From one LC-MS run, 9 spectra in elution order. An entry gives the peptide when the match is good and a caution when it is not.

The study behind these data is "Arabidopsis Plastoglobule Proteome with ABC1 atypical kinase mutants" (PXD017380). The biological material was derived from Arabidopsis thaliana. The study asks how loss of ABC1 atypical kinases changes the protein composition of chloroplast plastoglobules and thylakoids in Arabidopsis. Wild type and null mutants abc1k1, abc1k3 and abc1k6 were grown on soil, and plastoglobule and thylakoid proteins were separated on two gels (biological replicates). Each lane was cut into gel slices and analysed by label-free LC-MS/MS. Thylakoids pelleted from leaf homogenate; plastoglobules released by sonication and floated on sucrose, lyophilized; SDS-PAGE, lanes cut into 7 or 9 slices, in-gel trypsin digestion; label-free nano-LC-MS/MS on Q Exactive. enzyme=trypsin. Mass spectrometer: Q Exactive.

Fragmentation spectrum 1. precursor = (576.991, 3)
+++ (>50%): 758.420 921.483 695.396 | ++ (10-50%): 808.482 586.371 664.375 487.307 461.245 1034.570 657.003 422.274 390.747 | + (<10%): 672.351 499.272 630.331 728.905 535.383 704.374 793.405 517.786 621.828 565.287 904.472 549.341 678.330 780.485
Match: C(cam)VK(me)PPVIYGDVSRPK (prob. 0.90)
Annotated peaks: 487.307 y(4), 586.371 y(5), 758.420 y(7), 921.483 y(8), 461.245 y(8)++, 1034.570 y(9), 517.786 y(9)++, 664.375 y(12)++, 499.272 b(4), 695.396 b(6), 808.482 b(7), 780.485 a(7)

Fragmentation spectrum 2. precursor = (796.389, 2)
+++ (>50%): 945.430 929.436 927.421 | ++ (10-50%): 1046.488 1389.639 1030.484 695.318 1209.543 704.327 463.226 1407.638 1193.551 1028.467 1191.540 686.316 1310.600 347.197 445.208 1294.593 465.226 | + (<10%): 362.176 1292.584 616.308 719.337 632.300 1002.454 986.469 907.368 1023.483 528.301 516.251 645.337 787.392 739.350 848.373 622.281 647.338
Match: ALPTYTPESP(ox)GDATR (prob. 0.65); else anything else (prob. 0.35)
Annotated peaks: 632.300 y(6), 719.337 y(7), 848.373 y(8), 945.430 y(9), 1046.488 y(10), 1209.543 y(11), 1310.600 y(12), 1407.638 y(13), 704.327 y(13)++, 647.338 b(6), 445.208 y(4)-NH3, 927.421 y(9)-H2O, 1028.467 y(10)-H2O, 1191.540 y(11)-H2O, 1292.584 y(12)-H2O, 1389.639 y(13)-H2O, 695.318 y(13)-H2O++, 787.392 p-H2O++

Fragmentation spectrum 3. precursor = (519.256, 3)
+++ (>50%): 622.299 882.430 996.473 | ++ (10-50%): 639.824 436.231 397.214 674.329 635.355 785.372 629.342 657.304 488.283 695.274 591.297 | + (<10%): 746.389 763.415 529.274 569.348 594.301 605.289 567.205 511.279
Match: YNPK(cam)NPYWFNR (prob. 0.90)
Annotated peaks: 436.231 y(3), 785.372 y(5), 882.430 y(6), 996.473 y(7), 591.297 y(8)++, 639.824 y(9)++, 674.329 b(5), 605.289 y(4)-NH3, 657.304 b(5)-NH3

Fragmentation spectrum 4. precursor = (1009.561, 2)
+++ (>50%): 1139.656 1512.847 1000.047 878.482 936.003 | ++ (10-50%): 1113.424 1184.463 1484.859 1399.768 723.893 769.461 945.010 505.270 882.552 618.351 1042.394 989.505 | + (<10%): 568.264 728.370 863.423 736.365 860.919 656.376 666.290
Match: RLDSLALLEQPYIKDDK via the M+1 peak (prob. 0.99)
Annotated peaks: 505.270 y(4), 618.351 y(5), 656.376 b(6), 769.461 b(7), 882.552 b(8), 1139.656 b(10), 1399.768 b(12), 1512.847 b(13), 878.482 b(15)++, 936.003 b(16)++, 989.505 y(8)-NH3, 1484.859 a(13), 1000.047 p-H2O++

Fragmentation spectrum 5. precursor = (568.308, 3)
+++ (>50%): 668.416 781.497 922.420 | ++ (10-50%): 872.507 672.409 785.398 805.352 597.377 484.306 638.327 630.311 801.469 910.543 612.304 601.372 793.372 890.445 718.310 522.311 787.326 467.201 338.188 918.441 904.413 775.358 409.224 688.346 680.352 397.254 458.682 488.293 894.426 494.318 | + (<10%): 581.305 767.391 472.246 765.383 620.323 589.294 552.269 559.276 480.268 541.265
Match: (fo)-KLSDSAYEIALSHIK (prob. 0.45); else KLS(fo)DSAYEIALSHIK (prob. 0.30); else KLSDS(fo)AYEIALSHIK (prob. 0.10); else anything else (prob. 0.15)
These differ only in where the modification sits.
Annotated peaks for the leading candidate: 397.254 y(3), 597.377 y(5), 668.416 y(6), 781.497 y(7), 910.543 y(8), 472.246 b(4), 559.276 b(5), 630.311 b(6), 793.372 b(7), 922.420 b(8), 541.265 b(5)-H2O, 612.304 b(6)-H2O, 775.358 b(7)-H2O, 904.413 b(8)-H2O, 765.383 a(7), 894.426 a(8), 409.224 internal ALSH

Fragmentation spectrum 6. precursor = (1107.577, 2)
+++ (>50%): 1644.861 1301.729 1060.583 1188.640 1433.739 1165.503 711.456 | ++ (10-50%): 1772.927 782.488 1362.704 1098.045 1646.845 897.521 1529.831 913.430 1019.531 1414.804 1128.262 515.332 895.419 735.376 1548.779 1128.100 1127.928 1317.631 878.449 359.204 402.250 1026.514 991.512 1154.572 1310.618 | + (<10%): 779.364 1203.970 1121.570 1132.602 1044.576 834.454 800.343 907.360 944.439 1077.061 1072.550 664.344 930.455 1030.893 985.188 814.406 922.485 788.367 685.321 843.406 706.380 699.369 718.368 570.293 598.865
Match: none found

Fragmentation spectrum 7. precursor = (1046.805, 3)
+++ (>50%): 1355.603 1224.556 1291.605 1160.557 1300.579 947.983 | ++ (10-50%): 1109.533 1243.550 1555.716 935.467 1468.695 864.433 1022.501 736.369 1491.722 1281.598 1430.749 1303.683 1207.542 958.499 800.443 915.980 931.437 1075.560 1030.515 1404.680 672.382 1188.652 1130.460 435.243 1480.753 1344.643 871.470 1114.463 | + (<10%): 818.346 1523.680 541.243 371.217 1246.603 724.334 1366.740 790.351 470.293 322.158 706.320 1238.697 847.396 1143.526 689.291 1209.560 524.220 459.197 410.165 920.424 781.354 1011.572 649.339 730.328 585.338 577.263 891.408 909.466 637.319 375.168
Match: QMVTTFGM(diox)SDIGPWSLMDSSAQSDVIM(ox)R (prob. 0.50); else QM(diox)VTTFGMSDIGPWSLMDSSAQSDVIM(ox)R (prob. 0.30); else anything else (prob. 0.20)
These differ only in where the modification sits.
Annotated peaks for the leading candidate: 322.158 y(2), 435.243 y(3), 649.339 y(5), 736.369 y(6), 864.433 y(7), 935.467 y(8), 1022.501 y(9), 1109.533 y(10), 1224.556 y(11), 1355.603 y(12), 1468.695 y(13), 1555.716 y(14), 1130.460 b(10), 1243.550 b(11), 1300.579 b(12), 585.338 y(5)-CH4SO, 847.396 y(7)-NH3, 871.470 y(8)-CH4SO, 958.499 y(9)-CH4SO, 1160.557 y(11)-CH4SO, 1207.542 y(11)-NH3, 1291.605 y(12)-CH4SO, 1404.680 y(13)-CH4SO, 1491.722 y(14)-CH4SO, 730.328 internal PWSLMD

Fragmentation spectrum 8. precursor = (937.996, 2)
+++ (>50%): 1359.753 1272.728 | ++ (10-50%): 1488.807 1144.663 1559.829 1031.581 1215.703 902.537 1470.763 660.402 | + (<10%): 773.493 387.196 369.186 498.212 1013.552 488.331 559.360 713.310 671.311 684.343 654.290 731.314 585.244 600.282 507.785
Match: ESVAESGALEEITALLSR (prob. 0.99)
Annotated peaks: 559.360 y(5), 660.402 y(6), 773.493 y(7), 902.537 y(8), 1031.581 y(9), 1144.663 y(10), 1215.703 y(11), 1272.728 y(12), 1359.753 y(13), 1488.807 y(14), 1559.829 y(15), 387.196 b(4), 731.314 b(8), 507.785 y(9)-NH3++, 369.186 b(4)-H2O, 713.310 b(8)-H2O

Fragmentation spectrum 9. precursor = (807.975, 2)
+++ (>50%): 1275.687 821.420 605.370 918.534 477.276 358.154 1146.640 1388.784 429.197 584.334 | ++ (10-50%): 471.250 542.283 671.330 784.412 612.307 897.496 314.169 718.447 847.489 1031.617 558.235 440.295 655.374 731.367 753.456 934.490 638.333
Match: LLIEDLAELKPTIF (prob. 0.99)
Annotated peaks: 477.276 y(4), 605.370 y(5), 718.447 y(6), 847.489 y(7), 918.534 y(8), 1031.617 y(9), 1146.640 y(10), 1275.687 y(11), 638.333 y(11)++, 1388.784 y(12), 584.334 b(5), 897.496 b(8), 314.169 internal LAE, 429.197 internal EDLA, 471.250 internal LIED